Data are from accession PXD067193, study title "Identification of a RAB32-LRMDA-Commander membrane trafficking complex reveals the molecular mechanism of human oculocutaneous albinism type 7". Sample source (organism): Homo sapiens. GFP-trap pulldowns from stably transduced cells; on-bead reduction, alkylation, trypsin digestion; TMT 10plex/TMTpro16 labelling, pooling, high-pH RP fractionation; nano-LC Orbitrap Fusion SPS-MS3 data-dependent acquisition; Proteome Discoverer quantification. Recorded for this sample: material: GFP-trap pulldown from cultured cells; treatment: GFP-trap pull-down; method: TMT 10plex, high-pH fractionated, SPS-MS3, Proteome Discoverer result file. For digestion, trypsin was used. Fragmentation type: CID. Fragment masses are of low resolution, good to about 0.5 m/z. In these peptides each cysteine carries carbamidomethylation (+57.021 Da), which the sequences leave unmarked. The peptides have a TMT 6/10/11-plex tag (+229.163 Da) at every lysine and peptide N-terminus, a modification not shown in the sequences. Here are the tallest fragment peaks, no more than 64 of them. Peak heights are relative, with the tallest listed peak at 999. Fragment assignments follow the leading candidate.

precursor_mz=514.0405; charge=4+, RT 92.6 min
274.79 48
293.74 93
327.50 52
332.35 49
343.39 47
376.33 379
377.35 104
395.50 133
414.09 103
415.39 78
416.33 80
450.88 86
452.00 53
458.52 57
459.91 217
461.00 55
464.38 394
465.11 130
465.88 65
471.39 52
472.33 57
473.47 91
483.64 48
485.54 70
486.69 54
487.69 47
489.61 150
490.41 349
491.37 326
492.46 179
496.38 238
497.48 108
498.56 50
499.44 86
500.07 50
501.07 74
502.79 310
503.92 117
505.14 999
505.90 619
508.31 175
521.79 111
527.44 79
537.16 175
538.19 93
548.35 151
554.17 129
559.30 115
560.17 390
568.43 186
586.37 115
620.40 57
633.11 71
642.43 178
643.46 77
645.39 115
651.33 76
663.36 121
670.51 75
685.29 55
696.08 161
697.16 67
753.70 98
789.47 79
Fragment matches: 376.33 y_1 | 491.37 y_2 | 459.91 b_6++ | 568.43 y_6++ | 642.43 b_4 | 508.31 b_7-H2O++ | 696.08 b_8++ | 548.35 y_3 | 663.36 y_4 | 645.39 y_4-H2O | 377.35 y_1 13C | 753.70 b_9++ | 450.88 b_6-H2O++ | 499.44 a_3 | 789.47 b_5 | 527.44 b_3 | 643.46 b_4 13C | 633.11 y_7++
Shortlist: {"ALLDFEDKDGDK": "99%"}
Formula: C83[13C]12H152N17[15N]3O29 | Mass error: -0.9 ppm | Bond coverage: 8 of 11 | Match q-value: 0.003 | Protein: Major vault protein (MVP, Q14764) | Location: 125-136 | Protein's organism: Homo sapiens | Precursor neutral mass: 2052.133 Da | Residues whose order the peaks leave open: A1-L3, D7-K8